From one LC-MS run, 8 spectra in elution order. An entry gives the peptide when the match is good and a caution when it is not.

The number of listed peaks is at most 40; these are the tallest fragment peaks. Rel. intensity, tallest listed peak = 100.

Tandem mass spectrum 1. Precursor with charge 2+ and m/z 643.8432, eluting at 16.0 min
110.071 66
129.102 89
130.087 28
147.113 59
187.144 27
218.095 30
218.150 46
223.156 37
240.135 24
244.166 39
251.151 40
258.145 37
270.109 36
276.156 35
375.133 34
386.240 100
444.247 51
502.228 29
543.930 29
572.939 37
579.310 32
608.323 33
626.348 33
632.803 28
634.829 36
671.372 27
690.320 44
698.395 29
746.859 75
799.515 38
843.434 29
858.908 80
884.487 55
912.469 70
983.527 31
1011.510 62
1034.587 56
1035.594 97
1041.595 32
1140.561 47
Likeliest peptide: TDSVSVTVHVSR, 65%
Neutral mass: 1285.672 Da
Annotated peaks: {"imm H": 110.071, "precursor-H2O++": 634.829, "b7": 690.320, "y6": 698.395, "y8": 884.487}

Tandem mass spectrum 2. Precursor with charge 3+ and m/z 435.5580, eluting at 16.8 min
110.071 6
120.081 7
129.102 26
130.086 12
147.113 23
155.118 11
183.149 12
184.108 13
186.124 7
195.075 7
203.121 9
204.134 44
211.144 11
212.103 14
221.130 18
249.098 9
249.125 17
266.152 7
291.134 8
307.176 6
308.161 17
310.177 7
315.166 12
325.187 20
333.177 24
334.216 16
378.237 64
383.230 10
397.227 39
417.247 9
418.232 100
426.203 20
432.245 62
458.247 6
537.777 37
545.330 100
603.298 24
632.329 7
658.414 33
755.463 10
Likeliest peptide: VMANMNIAERR, 90%
Mass error: +2.5 ppm | Backbone bonds with an ion: 3 of 10 | Protein: Type II secretion system protein E (Amuc_1585, B2ULL8) | Neutral mass: 1303.652 Da | Residues the ladder does not order: A3-I7, A8-R11
Annotated peaks: {"a2": 203.121, "y4++": 266.152, "y9++": 537.777, "y10++": 603.298}
Probable second peptide in the scan: NPLIVEGK, charge 2, m/z 435.26; its peaks: y1 147.113, y2 204.134, b2 212.103, b3 325.187, y3 333.177, y4 432.245, y5 545.330, y6 658.414, y7 755.463

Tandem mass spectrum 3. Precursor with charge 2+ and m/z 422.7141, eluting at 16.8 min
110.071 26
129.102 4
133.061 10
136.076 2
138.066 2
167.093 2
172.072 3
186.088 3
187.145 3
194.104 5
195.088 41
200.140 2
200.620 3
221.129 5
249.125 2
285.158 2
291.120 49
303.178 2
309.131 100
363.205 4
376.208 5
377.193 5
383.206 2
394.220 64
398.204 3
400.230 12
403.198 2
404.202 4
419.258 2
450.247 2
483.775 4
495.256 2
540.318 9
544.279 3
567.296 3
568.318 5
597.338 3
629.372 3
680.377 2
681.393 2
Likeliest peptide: TFTPPPAN, 90%
Mass error: +1.2 ppm | Backbone bonds with an ion: 5 of 7 | Protein: Ferritin (Amuc_1703, B2UM77) | Neutral mass: 843.414 Da | Residues the ladder does not order: T1-F2, P6-A7
Annotated peaks: {"y1": 133.061, "y2-H2O": 186.088, "a2": 221.129, "b2": 249.125, "y4": 398.204, "y5": 495.256, "b5": 544.279}

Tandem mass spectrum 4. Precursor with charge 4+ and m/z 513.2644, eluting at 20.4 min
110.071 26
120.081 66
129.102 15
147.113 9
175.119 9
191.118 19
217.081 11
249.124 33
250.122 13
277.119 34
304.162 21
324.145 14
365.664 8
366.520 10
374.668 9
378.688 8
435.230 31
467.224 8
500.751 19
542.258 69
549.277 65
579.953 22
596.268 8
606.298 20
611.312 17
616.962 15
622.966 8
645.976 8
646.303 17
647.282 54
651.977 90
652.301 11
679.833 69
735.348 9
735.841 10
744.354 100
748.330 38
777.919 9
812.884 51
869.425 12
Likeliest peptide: AFNYLNRKNPGDEELAAK, 60%
Neutral mass: 2049.028 Da
Annotated peaks: {"imm F": 120.081, "y1-H2O": 129.102, "y1": 147.113, "a2": 191.118, "y16+++": 611.312, "y14++": 777.919}

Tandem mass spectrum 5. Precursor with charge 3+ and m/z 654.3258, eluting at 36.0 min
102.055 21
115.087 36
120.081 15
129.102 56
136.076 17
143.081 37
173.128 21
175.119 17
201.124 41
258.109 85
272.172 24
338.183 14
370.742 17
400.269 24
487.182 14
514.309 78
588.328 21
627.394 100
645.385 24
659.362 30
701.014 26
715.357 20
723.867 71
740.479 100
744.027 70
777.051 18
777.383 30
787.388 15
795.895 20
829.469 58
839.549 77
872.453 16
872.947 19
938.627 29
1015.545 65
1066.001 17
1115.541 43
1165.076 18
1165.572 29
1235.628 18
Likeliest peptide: AADLGSPNGYWGLAHLYR, 99%
Mass error: -1.8 ppm | Backbone bonds with an ion: 11 of 17 | Protein: Sel1 domain protein repeat-containing protein (Amuc_1404, B2UKV4) | Neutral mass: 1959.956 Da | Residues the ladder does not order: G5-S6, P7-N8, G9-Y10, G12-L13, H15-L16
Annotated peaks: {"a2": 115.087, "imm Y": 136.076, "b2": 143.081, "y1": 175.119, "b3": 258.109, "y2": 338.183, "y4": 588.328, "y5": 659.362, "y12-NH3++": 715.357, "y12++": 723.867, "y14-NH3++": 787.388, "y14++": 795.895, "y7": 829.469, "y8": 1015.545, "y10": 1235.628}
Probable second peptide in the scan: VTEKDFVKVDGRHMTPMEEVVVLLNKPR, charge 5, m/z 654.15; its peaks: b2 201.124, y2 272.172, y3 400.269, y4 514.309, y5 627.394, y6 740.479, y7 839.549

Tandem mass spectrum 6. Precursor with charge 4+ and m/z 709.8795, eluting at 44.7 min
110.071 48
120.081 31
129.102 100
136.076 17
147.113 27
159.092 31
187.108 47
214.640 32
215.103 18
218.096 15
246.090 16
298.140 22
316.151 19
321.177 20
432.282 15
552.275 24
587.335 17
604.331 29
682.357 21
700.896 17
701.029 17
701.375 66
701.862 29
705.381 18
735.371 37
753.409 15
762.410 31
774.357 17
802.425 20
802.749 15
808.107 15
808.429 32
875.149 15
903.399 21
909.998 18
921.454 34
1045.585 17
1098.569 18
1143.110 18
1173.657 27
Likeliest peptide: DVTVHPSPWAQIKQSLKWMGDTLAK, 90%
Mass error: +5.2 ppm | Backbone bonds with an ion: 9 of 24 | Protein: Zinc metalloprotease (Amuc_1558, B2ULJ2) | Neutral mass: 2835.489 Da | Residues the ladder does not order: D1-V2, V4-H5, P6-I12, K13-K17, G20-D21, T22-A24
Annotated peaks: {"imm H": 110.071, "y1-H2O": 129.102, "y1": 147.113, "imm W": 159.092, "a2": 187.108, "b2": 215.103, "b3-H2O": 298.140, "b3": 316.151, "y4": 432.282, "b5": 552.275, "y6": 604.331, "b18+++": 701.375, "y7": 735.371, "y13++": 753.409, "y20+++": 762.410, "y8": 921.454, "y20++": 1143.110}

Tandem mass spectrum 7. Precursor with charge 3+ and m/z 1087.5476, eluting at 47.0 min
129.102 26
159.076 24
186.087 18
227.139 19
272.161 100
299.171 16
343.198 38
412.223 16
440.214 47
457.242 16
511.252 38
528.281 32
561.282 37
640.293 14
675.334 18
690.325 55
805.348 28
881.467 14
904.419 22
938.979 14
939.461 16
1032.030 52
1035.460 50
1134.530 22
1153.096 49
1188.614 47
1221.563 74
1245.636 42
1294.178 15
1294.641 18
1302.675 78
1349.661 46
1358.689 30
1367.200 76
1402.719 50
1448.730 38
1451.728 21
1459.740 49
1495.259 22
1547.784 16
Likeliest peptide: SALANAENNAELSVDTLVVKSVMVDEGPTMR, 99%
Mass error: +4.5 ppm | Backbone bonds with an ion: 21 of 30 | Protein: Large ribosomal subunit protein uL22 (rplV, B2UMT4) | Neutral mass: 3259.621 Da | Residues the ladder does not order: S1-A2, E7-N8, E11-L12, S13-V14, T16-L17, G27-R31
Annotated peaks: {"b2": 159.076, "int AN": 186.087, "b3": 272.161, "int LAN": 299.171, "b4": 343.198, "b5-NH3": 440.214, "b5": 457.242, "b6-NH3": 511.252, "b6": 528.281, "y5": 561.282, "b7-NH3": 640.293, "y12++": 675.334, "y6": 690.325, "y7": 805.348, "y16++": 881.467, "y8": 904.419, "y17++": 938.979, "y19++": 1032.030, "y9": 1035.460, "y10": 1134.530, "y21++": 1153.096, "y22++": 1188.614, "y11": 1221.563, "y23++": 1245.636, "y12": 1349.661, "y13": 1448.730, "y14": 1547.784}

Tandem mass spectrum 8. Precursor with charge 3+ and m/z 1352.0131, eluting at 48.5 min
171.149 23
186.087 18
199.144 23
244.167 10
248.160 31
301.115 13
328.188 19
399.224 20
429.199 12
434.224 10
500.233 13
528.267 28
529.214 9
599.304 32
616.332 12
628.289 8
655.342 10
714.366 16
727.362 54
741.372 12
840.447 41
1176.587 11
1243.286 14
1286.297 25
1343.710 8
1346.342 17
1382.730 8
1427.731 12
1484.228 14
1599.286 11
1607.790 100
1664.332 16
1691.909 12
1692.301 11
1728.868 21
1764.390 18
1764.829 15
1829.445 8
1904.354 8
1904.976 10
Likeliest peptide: VVEAEAQIPMAMAEAFRNGNLGVLDYARYQNVVADTK, 90%
Mass error: +2.1 ppm | Backbone bonds with an ion: 10 of 36 | Protein: Flotillin-like protein FloA (floA, B2UQ16) | Neutral mass: 4053.017 Da | Residues the ladder does not order: P9-D25, Y26-V33, A34-D35, T36-K37
Annotated peaks: {"a2": 171.149, "b2": 199.144, "y2": 248.160, "b3": 328.188, "b4": 399.224, "int VEAE": 429.199, "y4": 434.224, "b5": 528.267, "b6": 599.304, "y12++": 714.366, "b7": 727.362, "b8": 840.447, "precursor-NH3+++": 1346.342, "y12": 1427.731, "y29-NH3++": 1599.286, "y29++": 1607.790, "y30++": 1664.332}

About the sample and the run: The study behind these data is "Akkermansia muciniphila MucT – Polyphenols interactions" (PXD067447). Taxonomy: Akkermansia muciniphila ATCC BAA-835. Peptides were generated by digestion with trypsin. The spectra come from Orbitrap Exploris 480, and fragmentation was by HCD.